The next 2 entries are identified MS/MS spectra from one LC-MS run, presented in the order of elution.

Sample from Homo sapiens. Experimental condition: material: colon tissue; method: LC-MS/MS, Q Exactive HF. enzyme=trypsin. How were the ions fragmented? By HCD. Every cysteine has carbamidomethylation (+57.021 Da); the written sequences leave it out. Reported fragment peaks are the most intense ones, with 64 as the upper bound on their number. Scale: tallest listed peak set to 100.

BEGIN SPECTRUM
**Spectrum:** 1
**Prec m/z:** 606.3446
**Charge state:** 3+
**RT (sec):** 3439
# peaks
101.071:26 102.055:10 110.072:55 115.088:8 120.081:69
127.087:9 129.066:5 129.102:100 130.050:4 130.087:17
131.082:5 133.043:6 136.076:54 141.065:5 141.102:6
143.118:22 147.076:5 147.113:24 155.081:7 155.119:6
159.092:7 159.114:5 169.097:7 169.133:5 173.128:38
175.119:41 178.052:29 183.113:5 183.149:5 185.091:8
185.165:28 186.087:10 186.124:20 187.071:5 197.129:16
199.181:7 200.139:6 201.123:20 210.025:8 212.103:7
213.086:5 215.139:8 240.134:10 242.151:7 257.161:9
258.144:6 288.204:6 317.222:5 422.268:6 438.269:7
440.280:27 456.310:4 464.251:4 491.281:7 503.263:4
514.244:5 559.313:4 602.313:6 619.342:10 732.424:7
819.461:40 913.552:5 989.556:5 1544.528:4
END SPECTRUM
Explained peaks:
  147.11 y(1)
  317.22 y(3)
  159.11 y(3)(2+)
  491.28 y(5)
  619.34 y(6)
  732.42 y(7)
  819.46 y(8)
  989.56 y(10)
  257.16 b(2)
  129.10 y(1)-H2O
  130.09 y(1)-NH3
  602.31 y(6)-NH3
  240.13 b(2)-NH3
  120.08 b(2)-H2O(2+)
  101.07 a(1)
  258.14 SLG internal
  102.06 imm E
Putative IDs:
* QKQLESLGISLQSSGIK as its M+1 isotope	0.90
Calculated monoisotopic mass: 1815.0102 Da
Precursor neutral mass: 1816.012 Da (M+1 peak)

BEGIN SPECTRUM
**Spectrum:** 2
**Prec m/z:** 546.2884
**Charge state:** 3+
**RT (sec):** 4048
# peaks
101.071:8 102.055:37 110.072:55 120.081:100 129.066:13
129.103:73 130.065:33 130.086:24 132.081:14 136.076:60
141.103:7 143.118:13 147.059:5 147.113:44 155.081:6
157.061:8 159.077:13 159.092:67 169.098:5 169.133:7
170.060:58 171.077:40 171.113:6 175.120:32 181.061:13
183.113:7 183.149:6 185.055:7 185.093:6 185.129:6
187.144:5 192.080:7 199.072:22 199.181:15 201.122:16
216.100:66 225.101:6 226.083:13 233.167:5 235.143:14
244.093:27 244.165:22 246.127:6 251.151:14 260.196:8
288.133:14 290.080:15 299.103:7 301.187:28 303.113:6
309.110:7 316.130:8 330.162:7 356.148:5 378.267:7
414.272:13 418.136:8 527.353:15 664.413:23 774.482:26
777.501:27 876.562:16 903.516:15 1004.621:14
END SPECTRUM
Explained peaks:
  147.11 y(1)
  244.17 y(2)
  301.19 y(3)
  414.27 y(4)
  527.35 y(5)
  664.41 y(6)
  777.50 y(7)
  876.56 y(8)
  1004.62 y(9)
  129.10 y(1)-H2O
  130.09 y(1)-NH3
  101.07 imm Q
  102.06 imm E
  110.07 imm H
Putative IDs:
* [Carbamyl]-NEVDMQVLHLLGPK as its M+1 isotope	0.85
Calculated monoisotopic mass: 1634.8450 Da
Precursor neutral mass: 1635.843 Da (M+1 peak)